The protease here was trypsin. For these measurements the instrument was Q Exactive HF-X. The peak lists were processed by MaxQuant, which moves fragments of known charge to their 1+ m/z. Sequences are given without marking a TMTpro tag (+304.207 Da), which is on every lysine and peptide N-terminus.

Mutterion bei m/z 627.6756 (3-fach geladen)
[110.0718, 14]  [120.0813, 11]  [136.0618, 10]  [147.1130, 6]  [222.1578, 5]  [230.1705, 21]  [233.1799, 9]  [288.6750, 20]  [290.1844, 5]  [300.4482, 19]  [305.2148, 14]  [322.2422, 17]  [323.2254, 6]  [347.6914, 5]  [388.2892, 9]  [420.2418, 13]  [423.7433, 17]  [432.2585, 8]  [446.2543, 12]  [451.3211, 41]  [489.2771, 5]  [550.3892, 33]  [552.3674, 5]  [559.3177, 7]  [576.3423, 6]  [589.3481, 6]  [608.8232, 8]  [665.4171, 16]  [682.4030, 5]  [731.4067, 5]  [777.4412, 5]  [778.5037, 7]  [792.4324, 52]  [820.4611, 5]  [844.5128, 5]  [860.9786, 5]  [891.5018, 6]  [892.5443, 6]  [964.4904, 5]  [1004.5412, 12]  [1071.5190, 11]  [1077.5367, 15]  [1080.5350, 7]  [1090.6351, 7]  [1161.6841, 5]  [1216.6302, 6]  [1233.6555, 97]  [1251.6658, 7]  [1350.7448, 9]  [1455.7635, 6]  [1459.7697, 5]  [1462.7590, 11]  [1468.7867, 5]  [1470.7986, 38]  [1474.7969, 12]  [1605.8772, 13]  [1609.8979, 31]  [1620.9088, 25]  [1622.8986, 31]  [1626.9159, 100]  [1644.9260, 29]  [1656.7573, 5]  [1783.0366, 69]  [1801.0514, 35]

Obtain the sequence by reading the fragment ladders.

The neutral mass of the precursor (m/z 627.6756, 3+) is 1880.005 Da.

y ions in order from the C-terminus, measured from water plus a proton (19.018):
y1 451.3211: +432.3033 = K(+304.21)
y2 550.3892: +99.0681 = V
y3 665.4171: +115.0279 = D
y4 778.5037: +113.0866 = L/I
y5 892.5443: +114.0406 = N
Whole peptide (MH+) minus the last y ion: 988.47 = an unread stretch

We read the b series from the N-terminus, starting from a proton (1.007):
b1 420.2418: +419.2345 = D with the terminal +304.21
b2 576.3423: +156.1005 = R

Given the precursor mass, the b ion at 576.3423 and the y ion at 892.5443 break bonds that are 413.13 apart: an unread stretch

Partial sequence: DR<gap 413.13>NLDVK. I and L are not distinguished.

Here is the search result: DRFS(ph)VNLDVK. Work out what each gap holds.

413.13 = FS(ph)V (calculated 413.135)
Total: 1880.005 Da calculated, 1880.005 Da from the precursor.

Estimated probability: 0.99
Interpreted peaks: b8-H3PO4 at 1233.6555, b4-H3PO4 at 792.4324, y1 at 451.3211, y2 at 550.3892, b2 2+ at 288.6750, y3 at 665.4171, tag ion at 305.2148, b1 at 420.2418, b5-H3PO4 2+ at 446.2543, Imm-F at 120.0813, y4 at 778.5037, b2-NH3 at 559.3177, b5-H3PO4 at 891.5018, y5 at 892.5443, b2 at 576.3423, y9-H3PO4 2+ at 682.4030